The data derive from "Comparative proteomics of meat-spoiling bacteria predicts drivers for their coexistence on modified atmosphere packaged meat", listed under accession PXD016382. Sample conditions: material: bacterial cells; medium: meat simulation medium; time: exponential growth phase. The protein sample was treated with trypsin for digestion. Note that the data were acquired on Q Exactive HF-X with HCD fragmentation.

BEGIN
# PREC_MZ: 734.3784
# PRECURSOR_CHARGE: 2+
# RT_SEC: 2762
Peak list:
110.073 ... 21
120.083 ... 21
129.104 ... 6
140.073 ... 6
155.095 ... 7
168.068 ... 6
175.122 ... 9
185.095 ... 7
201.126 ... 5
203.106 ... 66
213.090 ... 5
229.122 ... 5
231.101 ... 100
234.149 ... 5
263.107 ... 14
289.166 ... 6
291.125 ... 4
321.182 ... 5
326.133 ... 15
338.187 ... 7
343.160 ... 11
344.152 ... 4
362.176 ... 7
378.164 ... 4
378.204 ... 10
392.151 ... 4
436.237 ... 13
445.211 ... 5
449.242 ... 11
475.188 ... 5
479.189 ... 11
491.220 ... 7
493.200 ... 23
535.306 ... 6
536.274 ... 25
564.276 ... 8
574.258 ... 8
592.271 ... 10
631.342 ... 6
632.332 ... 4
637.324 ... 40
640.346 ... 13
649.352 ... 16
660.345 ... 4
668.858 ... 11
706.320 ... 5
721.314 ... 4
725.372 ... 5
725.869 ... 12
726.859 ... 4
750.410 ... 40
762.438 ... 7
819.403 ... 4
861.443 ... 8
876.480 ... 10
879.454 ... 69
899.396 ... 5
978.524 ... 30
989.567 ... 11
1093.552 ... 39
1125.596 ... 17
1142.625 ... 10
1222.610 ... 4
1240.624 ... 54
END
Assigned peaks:
m/z 110.073: imm(H)
m/z 120.083: imm(F)
m/z 175.122: y1
m/z 289.166: y2
m/z 326.133: b3
m/z 436.237: y3
m/z 479.189: b4
m/z 535.306: y4
m/z 564.276: a5
m/z 592.271: b5
m/z 640.346: y10++
m/z 649.352: y5
m/z 660.345: y11-NH3++
m/z 668.858: y11++
m/z 706.320: b6
m/z 725.372: precursor-H2O++
m/z 725.869: precursor-NH3++
m/z 762.438: y6
m/z 819.403: b7
m/z 876.480: y7
m/z 989.567: y8
m/z 1125.596: y9-NH3
m/z 1142.625: y9
Possible identities: {"MGHH(+15.99)LNINVFNR": 0.99}
Mods: oxidation on H4
Calculated monoisotopic mass: 1466.7201 Da
Matched intensity: 27%
Cleavages seen: 11 of 11